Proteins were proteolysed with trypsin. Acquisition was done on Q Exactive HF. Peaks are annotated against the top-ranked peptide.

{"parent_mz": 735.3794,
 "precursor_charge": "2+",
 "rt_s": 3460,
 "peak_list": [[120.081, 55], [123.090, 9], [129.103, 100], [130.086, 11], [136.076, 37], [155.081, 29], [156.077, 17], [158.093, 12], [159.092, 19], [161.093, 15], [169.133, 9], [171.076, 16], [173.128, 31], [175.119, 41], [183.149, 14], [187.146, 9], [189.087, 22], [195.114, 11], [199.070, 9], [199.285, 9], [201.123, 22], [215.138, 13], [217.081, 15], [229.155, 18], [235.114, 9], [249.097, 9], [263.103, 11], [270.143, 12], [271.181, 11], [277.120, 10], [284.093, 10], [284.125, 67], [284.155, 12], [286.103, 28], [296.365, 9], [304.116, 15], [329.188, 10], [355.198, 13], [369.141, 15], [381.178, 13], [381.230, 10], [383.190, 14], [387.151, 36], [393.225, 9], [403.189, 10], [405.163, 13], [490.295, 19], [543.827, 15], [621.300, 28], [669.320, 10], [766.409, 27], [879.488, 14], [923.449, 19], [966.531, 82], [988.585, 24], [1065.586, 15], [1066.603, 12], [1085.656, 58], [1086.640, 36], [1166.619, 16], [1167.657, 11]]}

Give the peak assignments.
F immonium 120.081
y1-NH3+ 158.093
a2+ 161.093
b2-H2O+ 171.076
y1+ 175.119
b2+ 189.087
y2-NH3+ 271.181
b3-H2O+ 286.103
b3+ 304.116
b4-H2O+ 387.151
b4+ 405.163
y4+ 490.295
y6+ 766.409
y7+ 879.488
y8+ 966.531
y9+ 1065.586
y10+ 1166.619

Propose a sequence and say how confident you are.
TSDTVSLFETTIR, 99%

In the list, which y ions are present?
y1, y4, y6, y7, y8, y9 and y10.

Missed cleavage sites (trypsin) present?
No site was missed.

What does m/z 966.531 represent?
mz=966.531; ion=y8+; description=the last 8 residues (SLFETTIR), charge 1+